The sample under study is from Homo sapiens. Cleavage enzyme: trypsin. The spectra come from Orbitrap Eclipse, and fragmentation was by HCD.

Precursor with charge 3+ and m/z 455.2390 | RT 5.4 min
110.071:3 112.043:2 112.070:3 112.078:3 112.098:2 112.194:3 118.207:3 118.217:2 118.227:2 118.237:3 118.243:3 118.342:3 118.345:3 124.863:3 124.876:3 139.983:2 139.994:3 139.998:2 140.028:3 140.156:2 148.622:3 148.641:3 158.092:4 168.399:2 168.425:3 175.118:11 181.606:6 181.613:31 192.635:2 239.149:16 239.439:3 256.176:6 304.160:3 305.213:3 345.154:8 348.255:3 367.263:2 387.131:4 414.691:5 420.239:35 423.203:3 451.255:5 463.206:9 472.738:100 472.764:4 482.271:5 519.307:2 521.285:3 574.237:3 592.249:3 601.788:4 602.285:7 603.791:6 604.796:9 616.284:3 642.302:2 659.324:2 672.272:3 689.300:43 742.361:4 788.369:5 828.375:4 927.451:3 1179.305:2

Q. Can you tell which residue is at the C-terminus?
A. Residue: arginine (R).

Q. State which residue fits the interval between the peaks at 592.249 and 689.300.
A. The spacing of 97.051 matches proline (P), whose residue mass is 97.053.

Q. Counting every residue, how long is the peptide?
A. It has 8 residues.

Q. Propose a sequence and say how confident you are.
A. (tmtpro)-DVRPEC(cam)QR - 99%

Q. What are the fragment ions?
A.
m/z 158.092: y1-NH3
m/z 175.118: y1
m/z 256.176: int(VR)
m/z 305.213: tag ion
m/z 345.154: y5^2+
m/z 387.131: int(PEC(cam))
m/z 414.691: y6-NH3^2+
m/z 420.239: b1
m/z 423.203: y6^2+
m/z 451.255: b5^2+
m/z 463.206: y3
m/z 472.738: y7^2+
m/z 482.271: int(VRPE)
m/z 519.307: b2
m/z 574.237: y4-H2O
m/z 592.249: y4
m/z 672.272: y5-NH3
m/z 689.300: y5
m/z 828.375: y6-NH3